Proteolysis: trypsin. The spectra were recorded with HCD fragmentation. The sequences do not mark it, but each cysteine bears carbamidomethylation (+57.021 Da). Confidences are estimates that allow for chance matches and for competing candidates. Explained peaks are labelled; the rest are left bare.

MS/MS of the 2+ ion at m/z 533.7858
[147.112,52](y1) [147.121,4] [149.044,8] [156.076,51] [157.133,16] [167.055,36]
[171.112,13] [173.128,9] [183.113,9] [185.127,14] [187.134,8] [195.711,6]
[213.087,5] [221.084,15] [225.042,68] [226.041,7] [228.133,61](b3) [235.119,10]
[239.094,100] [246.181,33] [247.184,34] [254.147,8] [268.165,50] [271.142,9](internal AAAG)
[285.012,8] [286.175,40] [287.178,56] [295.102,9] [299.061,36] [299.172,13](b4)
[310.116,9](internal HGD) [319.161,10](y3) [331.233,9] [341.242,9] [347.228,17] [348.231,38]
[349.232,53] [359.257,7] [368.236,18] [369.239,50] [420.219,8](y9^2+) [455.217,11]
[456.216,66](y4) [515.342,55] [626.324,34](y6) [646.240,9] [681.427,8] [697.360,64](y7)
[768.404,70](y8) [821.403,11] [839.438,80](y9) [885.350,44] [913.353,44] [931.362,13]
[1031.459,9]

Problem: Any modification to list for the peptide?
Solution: No, nothing to report.

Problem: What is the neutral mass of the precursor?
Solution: 1065.557 Da, the result of (m/z minus 1.00728) times 2.

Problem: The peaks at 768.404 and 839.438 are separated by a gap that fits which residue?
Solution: They sit 71.034 apart, and that matches alanine (A) (residue mass 71.037).

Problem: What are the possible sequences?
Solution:
1) AGVAAAGIHGDK, 99%